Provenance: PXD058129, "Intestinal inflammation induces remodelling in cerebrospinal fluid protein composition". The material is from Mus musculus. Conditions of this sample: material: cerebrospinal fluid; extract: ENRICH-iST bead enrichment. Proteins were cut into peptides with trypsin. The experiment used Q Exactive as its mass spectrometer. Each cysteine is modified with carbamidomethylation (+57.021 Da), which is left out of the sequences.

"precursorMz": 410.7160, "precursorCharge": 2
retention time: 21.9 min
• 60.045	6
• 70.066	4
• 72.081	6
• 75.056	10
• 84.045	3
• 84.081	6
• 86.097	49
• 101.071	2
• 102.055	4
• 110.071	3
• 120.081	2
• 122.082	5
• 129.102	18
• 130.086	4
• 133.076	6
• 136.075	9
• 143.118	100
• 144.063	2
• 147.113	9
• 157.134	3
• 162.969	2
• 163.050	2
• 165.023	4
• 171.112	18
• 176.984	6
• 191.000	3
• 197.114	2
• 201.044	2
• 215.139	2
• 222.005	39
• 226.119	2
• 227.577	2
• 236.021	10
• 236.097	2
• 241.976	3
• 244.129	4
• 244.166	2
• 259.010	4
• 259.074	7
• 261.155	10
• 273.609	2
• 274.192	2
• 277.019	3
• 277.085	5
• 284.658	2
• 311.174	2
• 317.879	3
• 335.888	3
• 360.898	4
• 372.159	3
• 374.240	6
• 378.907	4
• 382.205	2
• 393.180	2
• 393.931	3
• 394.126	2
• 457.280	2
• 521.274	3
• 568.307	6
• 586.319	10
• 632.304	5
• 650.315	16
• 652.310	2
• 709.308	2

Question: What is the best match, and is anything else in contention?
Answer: GIEM(ox)LNK, 99%

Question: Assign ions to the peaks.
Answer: 84.045 (imm(E-H2O)), 84.081 (imm(K-NH3)), 86.097 (imm(L/I)), 102.055 (imm(E)), 129.102 (y1-H2O), 130.086 (y1-NH3), 143.118 (a2), 147.113 (y1), 171.112 (b2), 244.129 (y2-NH3), 259.074 (int(EM(ox)-H2O)), 261.155 (y2), 277.085 (int(EM(ox))), 374.240 (y3), 382.205 (y6++), 457.280 (y4-CH4SO), 521.274 (y4), 586.319 (y5-CH4SO), 632.304 (y5-H2O), 650.315 (y5)

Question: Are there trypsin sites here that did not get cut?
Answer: No, none.

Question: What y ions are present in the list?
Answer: y1, y2, y3, y4, y5 and y6.

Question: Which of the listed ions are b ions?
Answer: b2.

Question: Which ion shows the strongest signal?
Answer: m/z 143.118: a2, the first 2 residues (GI), charge 1+, minus CO.